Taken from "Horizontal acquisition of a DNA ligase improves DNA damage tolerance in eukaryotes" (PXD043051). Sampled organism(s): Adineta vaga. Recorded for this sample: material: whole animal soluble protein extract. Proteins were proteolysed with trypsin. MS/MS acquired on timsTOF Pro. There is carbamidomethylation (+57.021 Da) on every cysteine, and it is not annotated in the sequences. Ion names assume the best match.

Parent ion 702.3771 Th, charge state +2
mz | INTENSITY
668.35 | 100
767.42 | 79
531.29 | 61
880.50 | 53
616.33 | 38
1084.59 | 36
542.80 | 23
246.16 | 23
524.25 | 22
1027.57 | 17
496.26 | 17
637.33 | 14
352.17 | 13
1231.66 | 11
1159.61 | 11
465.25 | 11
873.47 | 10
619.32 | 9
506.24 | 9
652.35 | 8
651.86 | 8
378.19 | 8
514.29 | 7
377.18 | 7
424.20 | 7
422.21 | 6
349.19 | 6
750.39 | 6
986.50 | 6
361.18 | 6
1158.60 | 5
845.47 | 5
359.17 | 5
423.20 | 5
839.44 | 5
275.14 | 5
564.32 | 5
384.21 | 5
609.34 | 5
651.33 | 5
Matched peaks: y(2) +AR 246.16 | y(3) +D 361.18 | y(5) +GL 531.29 | y(6) +H 668.35 | y(7) +V 767.42 | y(7)²⁺ 384.21 | y(8) +L 880.50 | y(9) +F 1027.57 | y(9)²⁺ 514.29 | y(10) +G 1084.59 | y(10)²⁺ 542.80 | y(11) +F 1231.66 | y(11)²⁺ 616.33 | y(12)²⁺ +A 651.86 | b(4) 377.18 | b(5) +F 524.25 | b(6) +L 637.33 | b(8) +VH 873.47 | b(11) +GLD 1158.60 | y(6)-NH3 651.33 | y(7)-NH3 750.39 | b(4)-H2O 359.17 | b(5)-H2O 506.24 | b(6)-H2O 619.32 | a(4) 349.19 | a(6) 609.34 | a(8) 845.47 | int FGF 352.17 | int AFGF 423.20 | int FGFL 465.25 | y(12)²⁺ 13C 652.35
Top candidate: TAFGFLVHGLDAR
Certainty: 65%
Competing matches: TAFGFIVHGLDAR, 30%
The I/L forms fit the peaks equally well.
Observed mass: 1402.740 Da